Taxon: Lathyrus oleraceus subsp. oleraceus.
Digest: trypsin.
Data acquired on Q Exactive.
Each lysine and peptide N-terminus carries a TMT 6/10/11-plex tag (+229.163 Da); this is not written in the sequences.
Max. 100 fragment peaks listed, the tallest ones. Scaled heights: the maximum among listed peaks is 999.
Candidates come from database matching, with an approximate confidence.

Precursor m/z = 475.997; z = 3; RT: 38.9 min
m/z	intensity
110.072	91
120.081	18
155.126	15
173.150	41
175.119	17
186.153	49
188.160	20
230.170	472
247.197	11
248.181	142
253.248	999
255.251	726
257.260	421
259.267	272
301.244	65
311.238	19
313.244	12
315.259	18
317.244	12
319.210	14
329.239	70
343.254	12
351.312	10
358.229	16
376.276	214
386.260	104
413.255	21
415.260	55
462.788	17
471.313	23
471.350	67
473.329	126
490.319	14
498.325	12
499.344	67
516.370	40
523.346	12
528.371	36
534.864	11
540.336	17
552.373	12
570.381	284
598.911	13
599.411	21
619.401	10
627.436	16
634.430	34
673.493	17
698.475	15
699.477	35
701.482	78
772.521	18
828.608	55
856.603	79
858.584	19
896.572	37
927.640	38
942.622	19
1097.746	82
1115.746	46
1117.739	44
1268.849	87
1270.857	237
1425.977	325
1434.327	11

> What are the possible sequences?
* VGIKPPK | confident

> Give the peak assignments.
376.28,y1
473.33,y2
570.38,y3
927.64,y4
1097.75,y6
329.24,b1
386.26,b2
499.34,b3
856.60,b4
552.37,y3-H2O
301.24,a1
471.35,a3
828.61,a4
1425.98,precursor
230.17,cleaved tag

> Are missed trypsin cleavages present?
No, none.

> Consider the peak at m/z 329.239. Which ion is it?
Identity of m/z 329.239: b1 - the first residue (V), charge 1+.

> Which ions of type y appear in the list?
y1, y2, y3, y4 and y6.

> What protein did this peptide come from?
26S proteasome regulatory subunit S10B B (KIW84_050146, A0A9D4WIM2, Pisum sativum), residues 170 to 176; the same sequence is also encoded elsewhere (other genes: 1).